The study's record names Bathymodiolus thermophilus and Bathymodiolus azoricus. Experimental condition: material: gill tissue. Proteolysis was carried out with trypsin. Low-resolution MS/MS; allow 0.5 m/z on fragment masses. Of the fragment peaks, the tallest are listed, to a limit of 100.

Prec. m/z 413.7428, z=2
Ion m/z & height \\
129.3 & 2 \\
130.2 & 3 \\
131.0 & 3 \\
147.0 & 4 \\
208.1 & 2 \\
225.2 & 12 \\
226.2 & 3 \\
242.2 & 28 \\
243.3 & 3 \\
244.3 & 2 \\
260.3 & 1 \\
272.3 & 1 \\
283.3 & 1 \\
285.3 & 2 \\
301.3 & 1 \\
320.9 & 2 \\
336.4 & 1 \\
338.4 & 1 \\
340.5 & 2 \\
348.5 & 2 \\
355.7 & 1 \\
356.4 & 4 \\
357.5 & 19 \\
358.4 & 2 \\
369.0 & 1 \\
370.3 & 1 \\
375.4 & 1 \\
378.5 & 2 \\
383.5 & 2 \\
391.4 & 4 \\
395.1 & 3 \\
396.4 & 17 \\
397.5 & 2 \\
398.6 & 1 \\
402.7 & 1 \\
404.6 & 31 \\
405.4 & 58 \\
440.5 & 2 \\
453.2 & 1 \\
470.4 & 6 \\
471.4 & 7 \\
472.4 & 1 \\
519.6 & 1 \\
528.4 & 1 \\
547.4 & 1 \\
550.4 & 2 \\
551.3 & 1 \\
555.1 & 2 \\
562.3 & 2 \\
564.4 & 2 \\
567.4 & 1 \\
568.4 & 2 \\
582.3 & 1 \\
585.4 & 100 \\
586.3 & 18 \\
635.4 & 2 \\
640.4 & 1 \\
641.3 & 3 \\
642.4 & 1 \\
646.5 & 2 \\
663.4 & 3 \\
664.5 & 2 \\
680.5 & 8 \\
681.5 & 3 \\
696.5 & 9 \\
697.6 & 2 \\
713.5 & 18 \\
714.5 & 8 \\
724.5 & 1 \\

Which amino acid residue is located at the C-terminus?
Residue: lysine (K).

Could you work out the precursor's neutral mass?
It comes to 825.471 Da, via (m/z − 1.00728) × 2.

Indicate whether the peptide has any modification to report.
No modifications to list.

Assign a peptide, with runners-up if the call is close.
IQNNPIK - near certain

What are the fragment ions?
{"y(1)": 147.0, "y(4)": 471.4, "y(5)": 585.4, "y(6)": 713.5, "b(2)": 242.2, "b(3)": 356.4, "b(4)": 470.4, "b(6)": 680.5, "y(1)-NH3": 130.2, "y(6)-NH3": 696.5, "b(2)-NH3": 225.2, "b(6)-NH3": 663.4, "y(3) or y(6)^2+": 357.5, "precursor-H2O^2+": 404.6, "y(4) M+1": 472.4, "y(5) M+1": 586.3, "b(6)-NH3 M+1": 664.5, "b(6) M+1": 681.5, "y(6)-NH3 M+1": 697.6, "y(6) M+1": 714.5}

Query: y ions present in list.
y1, y4, y5 and y6.